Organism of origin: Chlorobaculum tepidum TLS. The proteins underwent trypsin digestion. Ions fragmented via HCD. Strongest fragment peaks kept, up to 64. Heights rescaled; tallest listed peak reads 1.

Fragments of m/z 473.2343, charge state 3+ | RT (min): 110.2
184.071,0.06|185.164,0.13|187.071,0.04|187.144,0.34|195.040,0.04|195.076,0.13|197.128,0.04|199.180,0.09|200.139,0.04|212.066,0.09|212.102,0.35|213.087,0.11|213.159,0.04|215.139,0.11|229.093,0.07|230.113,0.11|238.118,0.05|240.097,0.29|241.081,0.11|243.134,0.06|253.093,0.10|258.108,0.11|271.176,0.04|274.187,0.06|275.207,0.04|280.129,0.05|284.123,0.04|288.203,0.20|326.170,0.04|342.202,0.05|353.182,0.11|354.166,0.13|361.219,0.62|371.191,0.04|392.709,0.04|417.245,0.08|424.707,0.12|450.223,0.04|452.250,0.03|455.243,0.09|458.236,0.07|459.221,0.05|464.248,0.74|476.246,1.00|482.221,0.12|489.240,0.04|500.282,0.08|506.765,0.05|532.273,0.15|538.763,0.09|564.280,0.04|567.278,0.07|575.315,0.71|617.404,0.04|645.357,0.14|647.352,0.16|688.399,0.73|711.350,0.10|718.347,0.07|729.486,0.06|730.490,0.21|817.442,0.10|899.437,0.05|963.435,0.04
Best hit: NNIIDHFM[Oxidation]EIR
How sure: 0.90
Modifications: oxidation on M8
Elemental formula: C61H96N18O19S
Theoretical neutral mass: 1416.6820 Da
Precursor mass error: -0.6 ppm
Intensity explained: 15%
Bond coverage: 8 of 10
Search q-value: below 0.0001
Source protein: HPr kinase/phosphorylase (hprK, Q8KBZ7)
Protein positions: 210-220
Neutral mass: 1416.681 Da
Residues whose order the peaks leave open: I10-R11
Peak labels: 212.066: b2-NH3, 229.093: b2, 271.176: y2-NH3, 288.203: y2, 392.709: y6-CH4SO++, 417.245: y3, 424.707: y6++, 450.223: y7-CH4SO++, 482.221: y7++, 500.282: y4-CH4SO, 506.765: y8-CH4SO++, 538.763: y8++, 564.280: y4, 647.352: y5-CH4SO, 711.350: y5, 899.437: y7-CH4SO, 963.435: y7